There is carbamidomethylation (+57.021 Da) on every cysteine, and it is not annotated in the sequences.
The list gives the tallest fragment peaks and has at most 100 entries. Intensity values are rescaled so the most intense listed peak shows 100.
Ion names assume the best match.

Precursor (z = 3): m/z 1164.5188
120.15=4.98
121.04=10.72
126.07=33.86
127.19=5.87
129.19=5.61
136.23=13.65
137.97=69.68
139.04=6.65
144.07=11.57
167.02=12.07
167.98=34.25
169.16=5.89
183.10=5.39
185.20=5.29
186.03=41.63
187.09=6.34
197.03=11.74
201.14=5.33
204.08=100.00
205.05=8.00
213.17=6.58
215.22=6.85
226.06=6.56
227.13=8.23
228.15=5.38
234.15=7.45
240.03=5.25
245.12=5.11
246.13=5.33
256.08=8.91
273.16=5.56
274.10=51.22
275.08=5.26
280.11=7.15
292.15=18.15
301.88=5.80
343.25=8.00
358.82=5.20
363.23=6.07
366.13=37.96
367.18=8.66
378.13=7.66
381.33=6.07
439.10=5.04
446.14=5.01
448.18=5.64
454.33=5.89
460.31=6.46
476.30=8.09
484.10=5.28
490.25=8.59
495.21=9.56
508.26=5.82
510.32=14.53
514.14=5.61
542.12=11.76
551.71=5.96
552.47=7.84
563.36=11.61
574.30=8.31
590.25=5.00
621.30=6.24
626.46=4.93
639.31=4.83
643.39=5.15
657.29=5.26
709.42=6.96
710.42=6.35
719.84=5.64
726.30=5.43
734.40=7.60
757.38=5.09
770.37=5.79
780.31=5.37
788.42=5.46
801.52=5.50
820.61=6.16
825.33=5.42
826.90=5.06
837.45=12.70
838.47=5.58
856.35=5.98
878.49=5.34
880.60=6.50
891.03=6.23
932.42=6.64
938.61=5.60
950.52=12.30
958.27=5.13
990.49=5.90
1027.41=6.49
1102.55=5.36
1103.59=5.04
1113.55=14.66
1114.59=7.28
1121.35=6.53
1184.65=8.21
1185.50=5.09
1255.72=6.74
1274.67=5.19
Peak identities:
234.15  y2+
363.23  y3+
510.32  y4+
256.08  y4++
709.42  y6+
837.45  y7+
950.52  y8+
1113.55  y9+
1184.65  y10+
1255.72  y11+
1102.55  y20++
378.13  b3+
563.36  b9++
167.02  b2-H3PO4+
280.11  b3-H3PO4+
381.33  b4-H3PO4+
574.30  b5-H2O+
801.52  b7-H3PO4+
120.15  imm. F
136.23  imm. Y
838.47  y7+ M+1
1114.59  y9+ M+1
1185.50  y10+ M+1
Ranked matches:
1) S(ph)PLTICFPEYTGPNTYEDAAAYIQAQFESK	95%
Molecular formula: C154H224N35O54PS; Share of listed intensity explained: 19%; Bond coverage: 12 of 29; From protein: Guanine nucleotide-binding protein G(o) subunit alpha (GNAO1, P09471); Species: Homo sapiens

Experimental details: The sample material stems from Homo sapiens. Recorded for this sample: material: fresh frozen brain tissue; clinical group: normal brain. The mass spectrometer used for acquisition was Orbitrap Fusion Lumos. The fragment scans are low resolution (about ±0.5 m/z).